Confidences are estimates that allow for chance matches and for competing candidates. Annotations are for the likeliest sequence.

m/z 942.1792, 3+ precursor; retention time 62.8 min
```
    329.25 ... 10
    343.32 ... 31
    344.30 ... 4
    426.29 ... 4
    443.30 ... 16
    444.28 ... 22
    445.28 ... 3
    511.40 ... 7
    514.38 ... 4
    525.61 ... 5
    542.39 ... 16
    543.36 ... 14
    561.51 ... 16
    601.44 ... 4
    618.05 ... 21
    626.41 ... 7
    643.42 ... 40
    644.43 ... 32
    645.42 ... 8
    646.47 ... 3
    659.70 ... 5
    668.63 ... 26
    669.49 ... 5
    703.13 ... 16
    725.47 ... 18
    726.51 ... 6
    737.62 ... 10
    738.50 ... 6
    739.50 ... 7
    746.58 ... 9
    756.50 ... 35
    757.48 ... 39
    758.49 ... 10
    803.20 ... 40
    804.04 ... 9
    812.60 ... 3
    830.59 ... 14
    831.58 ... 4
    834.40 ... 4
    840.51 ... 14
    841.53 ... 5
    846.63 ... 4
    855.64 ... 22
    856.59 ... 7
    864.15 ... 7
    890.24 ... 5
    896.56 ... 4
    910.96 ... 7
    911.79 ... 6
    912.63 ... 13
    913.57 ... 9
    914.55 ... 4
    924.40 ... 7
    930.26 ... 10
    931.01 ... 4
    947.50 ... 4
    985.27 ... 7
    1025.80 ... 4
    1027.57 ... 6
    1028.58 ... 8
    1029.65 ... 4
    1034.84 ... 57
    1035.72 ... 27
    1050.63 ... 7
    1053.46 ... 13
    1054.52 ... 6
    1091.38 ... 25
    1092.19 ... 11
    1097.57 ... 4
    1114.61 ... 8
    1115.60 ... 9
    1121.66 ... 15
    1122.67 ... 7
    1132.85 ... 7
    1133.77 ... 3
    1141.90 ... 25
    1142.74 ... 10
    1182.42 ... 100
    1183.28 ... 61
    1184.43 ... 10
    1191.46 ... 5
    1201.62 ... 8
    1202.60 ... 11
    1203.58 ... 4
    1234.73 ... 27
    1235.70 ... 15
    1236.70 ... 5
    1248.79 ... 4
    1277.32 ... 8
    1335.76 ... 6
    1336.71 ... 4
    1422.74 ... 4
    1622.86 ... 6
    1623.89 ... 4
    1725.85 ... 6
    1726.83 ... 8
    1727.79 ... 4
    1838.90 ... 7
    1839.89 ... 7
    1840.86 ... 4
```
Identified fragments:
* 329.25 = y3
* 443.30 = y4
* 542.39 = y5
* 643.42 = y6
* 756.50 = y7
* 912.63 = y9
* 1027.57 = y10
* 514.38 = y10 2+
* 1114.61 = y11
* 1201.62 = y12
* 601.44 = y12 2+
* 343.32 = b1
* 511.40 = b3
* 725.47 = b5
* 840.51 = b6
* 1050.63 = b8
* 1121.66 = b9
* 561.51 = b9 2+
* 1234.73 = b10
* 618.05 = b10 2+
* 1335.76 = b11
* 668.63 = b11 2+
* 1422.74 = b12
* 1622.86 = b14
* 985.27 = b18 2+
* 1034.84 = b19 2+
* 1091.38 = b20 2+
* 1141.90 = b21 2+
* 426.29 = y4-NH3
* 739.50 = y7-NH3
* 1097.57 = y11-NH3
* 746.58 = b13-H2O 2+
* 803.20 = b14-H2O 2+
* 846.63 = b15-H2O 2+
* 1182.42 = b22-H2O 2+
* 855.64 = y8 or b15 2+
* 726.51 = b5 isotope
* 841.53 = b6 isotope
* 913.57 = y9 isotope
* 1122.67 = b9 isotope
* 1235.70 = b10 isotope
* 1336.71 = b11 isotope
* 1623.89 = b14 isotope
Assignment: [TMT6plex]-IPADVDPLAITSSLSSDGVLTVNGPR selected as M+1
Confidence in the match: 0.20
Also possible: [TMT6plex]-IPADVDPLAITSSLSSDGVLTVN[Deamidated]GPR 0.20
A deamidated peptide is hard to tell from a heavier isotope of the unmodified one.

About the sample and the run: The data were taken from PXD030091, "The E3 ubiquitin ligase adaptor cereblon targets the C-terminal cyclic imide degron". Species listed for the study: Homo sapiens and Bos taurus. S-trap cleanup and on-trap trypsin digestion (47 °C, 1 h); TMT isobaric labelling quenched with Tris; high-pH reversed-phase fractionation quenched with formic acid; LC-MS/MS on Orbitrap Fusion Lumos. Sample conditions: material: eye lens; extract: tryptic peptides, high-pH reversed-phase fraction; fraction: 4. Digestion was done with trypsin. Tandem mass spectra were obtained on Orbitrap Fusion Lumos by means of CID fragmentation. The fragment scans are low resolution (about ±0.5 m/z).